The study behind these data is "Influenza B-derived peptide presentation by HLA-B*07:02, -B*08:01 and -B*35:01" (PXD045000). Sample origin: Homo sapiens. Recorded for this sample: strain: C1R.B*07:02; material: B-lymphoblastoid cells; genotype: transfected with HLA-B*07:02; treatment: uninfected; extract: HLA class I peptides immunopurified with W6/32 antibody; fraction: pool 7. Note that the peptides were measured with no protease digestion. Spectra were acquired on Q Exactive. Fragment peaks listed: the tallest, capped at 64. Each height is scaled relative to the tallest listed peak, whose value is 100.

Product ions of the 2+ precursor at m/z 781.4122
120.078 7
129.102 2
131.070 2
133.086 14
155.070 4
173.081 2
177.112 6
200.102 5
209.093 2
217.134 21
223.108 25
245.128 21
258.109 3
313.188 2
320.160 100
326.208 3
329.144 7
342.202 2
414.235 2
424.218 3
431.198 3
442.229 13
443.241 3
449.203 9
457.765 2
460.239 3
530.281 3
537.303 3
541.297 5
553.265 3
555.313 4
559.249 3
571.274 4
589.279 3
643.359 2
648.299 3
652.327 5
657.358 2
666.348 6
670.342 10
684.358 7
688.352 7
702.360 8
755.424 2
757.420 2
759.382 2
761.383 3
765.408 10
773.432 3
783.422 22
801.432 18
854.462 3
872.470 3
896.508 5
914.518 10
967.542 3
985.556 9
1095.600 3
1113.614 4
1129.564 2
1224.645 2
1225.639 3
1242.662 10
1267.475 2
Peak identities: 320.160: y3, 223.108: y2, 783.422: b8-H2O, 245.128: int(PF), 217.134: int(PF-CO), 801.432: b8, 442.229: b5-H2O, 1242.662: b12, 914.518: b9, 449.203: y4, 985.556: b10, 702.360: b7, 329.144: int(AQE), 684.358: b7-H2O, 200.102: int(AQ), 896.508: b9-H2O, 555.313: b6-H2O, 1113.614: b11, 258.109: int(QE), 648.299: y6, 967.542: b10-H2O, 1225.639: b12-NH3, 460.239: b5, 761.383: y7, 559.249: y5-H2O, 1095.600: b11-H2O, 342.202: int(IEV), 313.188: int(IAQ), 1224.645: b12-H2O
Proposed sequence: IGTSTIEVIAQEPFG
Match confidence: 99%
Formula: C70H112N16O24 | Bond coverage: 8 of 14 | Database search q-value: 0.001 | Protein: Nuclear pore membrane glycoprotein 210 (NUP210, Q8TEM1) | Protein positions: 1346-1360 | Organism: Homo sapiens | Observed mass: 1560.810 Da